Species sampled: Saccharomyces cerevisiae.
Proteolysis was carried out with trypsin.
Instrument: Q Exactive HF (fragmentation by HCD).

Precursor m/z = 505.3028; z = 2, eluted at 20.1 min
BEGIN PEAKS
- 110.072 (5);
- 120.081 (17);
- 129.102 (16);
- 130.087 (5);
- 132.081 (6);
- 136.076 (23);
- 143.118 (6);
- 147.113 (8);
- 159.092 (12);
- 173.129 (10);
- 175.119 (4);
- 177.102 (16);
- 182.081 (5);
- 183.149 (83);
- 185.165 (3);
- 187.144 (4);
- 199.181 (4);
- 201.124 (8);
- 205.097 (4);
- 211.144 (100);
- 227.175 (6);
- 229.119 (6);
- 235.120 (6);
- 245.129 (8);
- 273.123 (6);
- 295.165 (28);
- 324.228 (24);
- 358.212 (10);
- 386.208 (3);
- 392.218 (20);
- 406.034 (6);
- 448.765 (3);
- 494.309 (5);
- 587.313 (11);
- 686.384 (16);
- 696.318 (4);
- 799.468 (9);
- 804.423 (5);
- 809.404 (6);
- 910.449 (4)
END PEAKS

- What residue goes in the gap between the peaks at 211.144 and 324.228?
  Subtraction gives 113.084, which matches the residue mass of leucine or isoleucine (L/I) (113.084).

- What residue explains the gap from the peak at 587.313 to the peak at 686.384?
  Gap 99.071: valine (V), residue mass 99.068.

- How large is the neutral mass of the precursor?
  Result 1008.591 Da; calc: (m/z − 1.00728) × 2.

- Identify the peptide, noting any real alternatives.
  LPIVSVPER (highly likely)

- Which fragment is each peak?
  y1 at 175.119, a2 at 183.149, b2 at 211.144, b3 at 324.228, y8^2 at 448.765, y5 at 587.313, y6 at 686.384, y7 at 799.468

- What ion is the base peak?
  The ion observed at m/z 211.144 is b2. It represents the first 2 residues (LP), charge 1+.